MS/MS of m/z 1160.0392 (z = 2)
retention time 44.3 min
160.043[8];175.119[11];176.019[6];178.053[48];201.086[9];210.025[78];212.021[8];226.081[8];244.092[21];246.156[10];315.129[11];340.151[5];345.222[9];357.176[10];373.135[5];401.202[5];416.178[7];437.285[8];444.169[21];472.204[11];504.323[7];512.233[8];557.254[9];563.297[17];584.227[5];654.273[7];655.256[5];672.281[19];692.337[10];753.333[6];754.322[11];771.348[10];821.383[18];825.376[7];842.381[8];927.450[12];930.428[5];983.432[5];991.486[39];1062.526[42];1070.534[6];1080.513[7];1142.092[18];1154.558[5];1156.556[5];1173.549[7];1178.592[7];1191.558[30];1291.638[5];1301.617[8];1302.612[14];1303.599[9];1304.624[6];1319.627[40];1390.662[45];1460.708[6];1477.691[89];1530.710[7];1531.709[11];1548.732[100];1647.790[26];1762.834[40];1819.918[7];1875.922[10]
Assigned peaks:
  1548.732 y15
  1477.691 y14
  1390.662 y13
  1062.526 y10
  1319.627 y12
  1762.834 y17
  991.486 y9
  1191.558 y11
  1647.790 y16
  244.092 EN internal
  444.169 b4
  672.281 b6
  821.383 y7
  563.297 y5
  1302.612 y12-NH3
  472.204 NELD internal
  1531.709 y15-NH3
  754.322 b7-NH3
  315.129 b3
  175.119 y1
  771.348 b7
  692.337 y6
  246.156 y2
  357.176 NEL internal
  1875.922 y18
  557.254 b5
  201.086 b2
  345.222 y3
  1301.617 y12-H2O
  842.381 b8
  226.081 EN-H2O internal
  1173.549 y11-H2O
  825.376 b8-NH3
  416.178 a4
  654.273 b6-H2O
  1530.710 y15-H2O
  753.333 b7-H2O
  983.432 b10-NH3
  655.256 b6-NH3
  373.135 ENE internal
Sequences that fit:
1. AENELDVASAQEAGLEESMVAR (99%)
Modifications: none | Molecular formula: C94H155N27O39S | Calculated monoisotopic mass: 2318.0696 Da | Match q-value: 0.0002 | Neutral mass: 2318.064 Da | Order not fixed by the main ion series: A1-E2, G14-L15, S18-M19

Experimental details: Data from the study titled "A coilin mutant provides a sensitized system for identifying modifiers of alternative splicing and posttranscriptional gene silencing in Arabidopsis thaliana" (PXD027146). Species: Arabidopsis thaliana. Peptides were produced with trypsin as the protease. Precursors were fragmented using HCD; instrument: Q Exactive.